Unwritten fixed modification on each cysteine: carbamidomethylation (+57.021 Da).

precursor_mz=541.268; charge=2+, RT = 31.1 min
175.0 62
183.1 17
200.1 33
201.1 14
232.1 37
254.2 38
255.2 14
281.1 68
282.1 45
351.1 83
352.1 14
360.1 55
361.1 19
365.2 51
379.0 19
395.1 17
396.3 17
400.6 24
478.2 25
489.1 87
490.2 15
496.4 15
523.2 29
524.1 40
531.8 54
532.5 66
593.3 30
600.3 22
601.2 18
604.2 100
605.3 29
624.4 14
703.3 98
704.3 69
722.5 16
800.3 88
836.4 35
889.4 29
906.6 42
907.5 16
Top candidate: LN(-nh3)APVDEQGR
Reliability: 0.70
Alternatives: anything else, 0.30
Precursor neutral mass: 1080.521 Da
Ion assignments:
175.0 62 y1
183.1 17 a2
200.1 33 unknown
201.1 14 unknown
232.1 37 y2
254.2 38 a3
255.2 14 unknown
281.1 68 unknown
282.1 45 unknown
351.1 83 unknown
352.1 14 unknown
360.1 55 y3
361.1 19 unknown
365.2 51 unknown
379.0 19 b4
395.1 17 unknown
396.3 17 unknown
400.6 24 y7²⁺
478.2 25 b5
489.1 87 y4
490.2 15 y4 iso1
496.4 15 unknown
523.2 29 unknown
524.1 40 unknown
531.8 54 unknown
532.5 66 p-H2O²⁺
593.3 30 b6
600.3 22 unknown
601.2 18 unknown
604.2 100 y5
605.3 29 y5 iso1
624.4 14 unknown
703.3 98 y6
704.3 69 unknown
722.5 16 unknown
800.3 88 y7
836.4 35 unknown
889.4 29 unknown
906.6 42 unknown
907.5 16 unknown

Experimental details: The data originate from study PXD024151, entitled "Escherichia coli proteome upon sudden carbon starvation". The analysed material came from Escherichia coli. The digestion used trypsin. Acquired on LTQ Orbitrap Elite with CID. Expect fragment mass errors of up to 0.5 m/z.